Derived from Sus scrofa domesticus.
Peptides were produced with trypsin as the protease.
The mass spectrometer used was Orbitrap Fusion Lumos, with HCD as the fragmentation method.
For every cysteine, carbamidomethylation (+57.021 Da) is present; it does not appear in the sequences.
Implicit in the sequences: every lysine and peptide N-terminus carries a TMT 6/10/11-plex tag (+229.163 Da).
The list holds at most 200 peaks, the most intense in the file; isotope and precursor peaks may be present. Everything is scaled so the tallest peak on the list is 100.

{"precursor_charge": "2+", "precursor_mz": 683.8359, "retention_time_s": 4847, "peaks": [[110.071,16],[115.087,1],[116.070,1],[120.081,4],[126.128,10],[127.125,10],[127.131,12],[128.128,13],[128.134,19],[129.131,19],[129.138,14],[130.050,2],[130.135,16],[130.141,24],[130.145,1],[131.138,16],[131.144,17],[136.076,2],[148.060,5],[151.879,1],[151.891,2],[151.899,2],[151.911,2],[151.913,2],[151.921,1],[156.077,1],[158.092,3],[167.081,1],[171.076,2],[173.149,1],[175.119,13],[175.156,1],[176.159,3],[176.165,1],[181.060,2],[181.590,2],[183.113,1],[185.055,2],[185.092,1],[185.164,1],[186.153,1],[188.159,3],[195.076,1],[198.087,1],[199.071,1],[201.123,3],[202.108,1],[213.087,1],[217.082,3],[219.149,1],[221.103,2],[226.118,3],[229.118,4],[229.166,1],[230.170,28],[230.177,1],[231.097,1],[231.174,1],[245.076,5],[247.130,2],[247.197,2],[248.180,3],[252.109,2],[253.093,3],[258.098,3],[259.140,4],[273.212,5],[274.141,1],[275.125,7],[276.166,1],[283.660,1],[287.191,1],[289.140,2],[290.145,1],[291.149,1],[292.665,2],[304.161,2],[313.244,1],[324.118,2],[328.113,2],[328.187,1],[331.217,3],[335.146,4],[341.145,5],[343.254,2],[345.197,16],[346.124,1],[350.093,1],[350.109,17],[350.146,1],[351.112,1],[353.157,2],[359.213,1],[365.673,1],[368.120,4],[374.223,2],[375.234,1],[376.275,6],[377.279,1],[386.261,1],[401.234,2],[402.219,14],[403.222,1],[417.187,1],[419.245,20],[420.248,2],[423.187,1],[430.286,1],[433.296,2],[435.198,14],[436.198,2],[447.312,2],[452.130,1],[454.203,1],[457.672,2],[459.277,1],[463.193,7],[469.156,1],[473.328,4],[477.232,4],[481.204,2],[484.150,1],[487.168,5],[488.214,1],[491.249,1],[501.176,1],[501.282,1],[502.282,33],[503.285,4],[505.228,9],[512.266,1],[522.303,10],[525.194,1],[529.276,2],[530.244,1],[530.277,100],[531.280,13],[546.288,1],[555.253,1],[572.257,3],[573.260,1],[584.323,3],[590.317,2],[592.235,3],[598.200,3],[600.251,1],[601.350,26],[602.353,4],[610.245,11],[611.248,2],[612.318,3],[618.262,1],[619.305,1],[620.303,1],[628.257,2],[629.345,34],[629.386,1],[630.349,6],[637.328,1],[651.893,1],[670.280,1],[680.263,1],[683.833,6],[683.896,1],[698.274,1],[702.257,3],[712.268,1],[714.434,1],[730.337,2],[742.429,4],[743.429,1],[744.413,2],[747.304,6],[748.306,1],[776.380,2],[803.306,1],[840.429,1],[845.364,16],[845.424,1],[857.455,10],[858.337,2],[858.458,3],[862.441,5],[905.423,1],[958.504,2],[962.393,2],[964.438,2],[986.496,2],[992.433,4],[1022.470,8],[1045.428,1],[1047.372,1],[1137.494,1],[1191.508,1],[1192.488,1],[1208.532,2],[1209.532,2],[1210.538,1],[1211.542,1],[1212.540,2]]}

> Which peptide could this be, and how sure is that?
DCPQDFVTR
How sure: firm, 99%

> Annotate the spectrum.
175.12	y1
276.17	y2
375.23	y3
522.30	y4
637.33	y5
862.44	y7
1022.47	y8
345.20	b1
505.23	b2
730.34	b4
845.36	b5
992.43	b6
158.09	y1-NH3
259.14	y2-NH3
620.30	y5-NH3
477.23	a2
964.44	a6
683.83	precursor^2
120.08	Imm-F
230.17	tag ion
126.13	tag reporter
127.13	tag reporter
127.13	tag reporter
128.13	tag reporter
128.13	tag reporter
129.13	tag reporter
129.14	tag reporter
130.14	tag reporter
130.14	tag reporter
130.15	tag reporter
131.14	tag reporter
131.14	tag reporter
231.17	tag ion M+1

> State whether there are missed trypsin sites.
No, none.

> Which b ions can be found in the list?
b1, b2, b4, b5 and b6.

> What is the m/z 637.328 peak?
The annotation at m/z 637.328 is y5, which stands for the last 5 residues (DFVTR), charge 1+.